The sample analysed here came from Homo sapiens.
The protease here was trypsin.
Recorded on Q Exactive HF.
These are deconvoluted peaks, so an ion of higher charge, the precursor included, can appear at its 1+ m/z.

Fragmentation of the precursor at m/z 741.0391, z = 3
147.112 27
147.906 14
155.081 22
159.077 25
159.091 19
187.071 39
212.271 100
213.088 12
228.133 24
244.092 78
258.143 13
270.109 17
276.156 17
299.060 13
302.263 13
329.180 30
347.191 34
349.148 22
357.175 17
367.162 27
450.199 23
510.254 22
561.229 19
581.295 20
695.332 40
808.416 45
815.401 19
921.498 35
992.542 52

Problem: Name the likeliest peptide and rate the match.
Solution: DAGIEPGPDTYLALLNAYAEK (prob. 0.99)

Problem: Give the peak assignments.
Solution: 147.11 = y1, 155.08 = int(PG), 159.08 = a2, 187.07 = b2, 213.09 = int(PD), 228.13 = int(LN), 244.09 = b3, 258.14 = y2-H2O, 270.11 = int(GPD), 276.16 = y2, 329.18 = y3-H2O, 347.19 = y3, 349.15 = int(NAY), 357.18 = b4, 367.16 = int(PGPD), 510.25 = y4, 581.30 = y5, 695.33 = y6, 808.42 = y7, 921.50 = y8, 992.54 = y9